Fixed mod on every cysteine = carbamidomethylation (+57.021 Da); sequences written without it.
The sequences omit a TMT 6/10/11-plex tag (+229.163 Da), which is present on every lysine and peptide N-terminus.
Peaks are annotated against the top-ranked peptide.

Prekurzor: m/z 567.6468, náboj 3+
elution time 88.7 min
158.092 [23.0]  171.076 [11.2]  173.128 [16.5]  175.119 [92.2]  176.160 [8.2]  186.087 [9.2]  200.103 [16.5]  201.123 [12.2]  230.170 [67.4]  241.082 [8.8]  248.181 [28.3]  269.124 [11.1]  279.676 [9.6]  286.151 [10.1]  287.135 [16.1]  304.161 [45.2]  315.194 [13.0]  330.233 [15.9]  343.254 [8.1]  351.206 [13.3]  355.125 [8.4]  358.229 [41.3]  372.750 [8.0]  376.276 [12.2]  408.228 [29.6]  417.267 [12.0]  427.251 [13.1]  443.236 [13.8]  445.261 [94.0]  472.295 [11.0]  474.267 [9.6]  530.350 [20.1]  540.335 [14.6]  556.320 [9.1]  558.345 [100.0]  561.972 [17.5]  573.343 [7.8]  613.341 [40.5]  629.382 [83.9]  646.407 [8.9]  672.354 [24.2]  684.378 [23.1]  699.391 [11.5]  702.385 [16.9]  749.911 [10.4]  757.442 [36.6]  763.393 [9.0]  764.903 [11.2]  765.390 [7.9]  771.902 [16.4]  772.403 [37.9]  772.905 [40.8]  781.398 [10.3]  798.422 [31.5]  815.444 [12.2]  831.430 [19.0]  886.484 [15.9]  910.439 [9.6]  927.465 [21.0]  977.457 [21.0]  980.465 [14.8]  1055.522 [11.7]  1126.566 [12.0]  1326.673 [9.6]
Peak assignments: b3 (558.345) | b2 (445.261) | y1 (175.119) | b4 (629.382) | intact tag (230.170) | y2 (304.161) | b1 (358.229) | y5-NH3 (613.341) | b5 (757.442) | y7-NH3 (798.422) | y7^2 (408.228) | y12^2 (672.354) | y6-NH3 (684.378) | y1-NH3 (158.092) | y8-NH3 (927.465) | a3 (530.350) | p-NH3^3 (561.972) | internal-AQ (200.103) | internal-SL-CO (173.128) | y2-NH3 (287.135) | b6 (886.484) | a1 (330.233) | b3-H2O (540.335) | y3-NH3 (443.236) | y6^2 (351.206) | b2-H2O (427.251) | internal-SL (201.123) | y7 (815.444) | y10-NH3 (1126.566) | a2 (417.267) | y9-NH3 (1055.522) | b11^2 (699.391) | y2-H2O (286.151) | y12-NH3 (1326.673) | internal-NA (186.087) | y4-NH3 (556.320) | y4 (573.343)
Plausible peptides:
1) QSLAQENAGLRER - very high, 99%
Modified residues: only the fixed ones; Chemical formula: C67[13C]4H122N23[15N]O24; Monoisotopic mass: 1699.9168 Da; Precursor mass error: +1.0 ppm; Backbone bonds with an ion: 10 of 12; Taxon: Homo sapiens; Precursor neutral mass: 1699.919 Da

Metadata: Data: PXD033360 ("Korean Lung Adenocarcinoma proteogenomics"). Taxon: Homo sapiens. Recorded for this sample: material: lung tissue; clinical group: never-smoker lung adenocarcinoma without EGFR or ALK alteration; extract: tryptic peptides, high-pH reversed-phase fraction, global proteome; fraction: 1. Cleavage enzyme: trypsin. MS2 spectra: HCD, acquired on Q Exactive.